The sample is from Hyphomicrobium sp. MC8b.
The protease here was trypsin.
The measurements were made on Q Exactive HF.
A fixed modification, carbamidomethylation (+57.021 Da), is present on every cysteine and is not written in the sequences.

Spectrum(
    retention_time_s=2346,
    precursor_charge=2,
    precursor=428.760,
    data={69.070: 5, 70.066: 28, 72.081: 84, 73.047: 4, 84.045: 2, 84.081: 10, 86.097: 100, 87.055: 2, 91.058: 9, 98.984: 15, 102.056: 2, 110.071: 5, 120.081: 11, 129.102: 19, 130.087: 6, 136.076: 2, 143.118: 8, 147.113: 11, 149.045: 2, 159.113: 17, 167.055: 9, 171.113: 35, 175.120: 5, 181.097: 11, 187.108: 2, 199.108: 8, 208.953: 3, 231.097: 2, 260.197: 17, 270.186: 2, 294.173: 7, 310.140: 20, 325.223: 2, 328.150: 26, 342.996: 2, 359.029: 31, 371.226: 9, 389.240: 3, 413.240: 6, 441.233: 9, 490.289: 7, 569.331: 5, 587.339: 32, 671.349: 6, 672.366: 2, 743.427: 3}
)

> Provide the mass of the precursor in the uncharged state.
855.505 Da, where the mass equals 2 times (m/z − 1.00728).

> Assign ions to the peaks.
147.113 -> y1, 260.197 -> y2, 389.240 -> y3, 490.289 -> y4, 587.339 -> y5, 294.173 -> y5(2+), 743.427 -> y7, 171.113 -> b2, 129.102 -> y1-H2O, 130.087 -> y1-NH3, 371.226 -> y3-H2O, 569.331 -> y5-H2O, 143.118 -> a2, 181.097 -> internal PT-H2O, 199.108 -> internal PT, 231.097 -> internal TE, 310.140 -> internal PTE-H2O, 328.150 -> internal PTE, 441.233 -> internal PTEI, 70.066 -> imm(P), 72.081 -> imm(V), 84.045 -> imm(E-H2O), 84.081 -> imm(K-NH3), 86.097 -> imm(L/I), 102.056 -> imm(E)

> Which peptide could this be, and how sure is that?
IGVPTEIK (0.99)

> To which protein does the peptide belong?
Alanine dehydrogenase (SAMN04488557_1918, A0A1I7NF75, Hyphomicrobium facile), residues 3 to 10 (other genes whose proteins hold it: 1).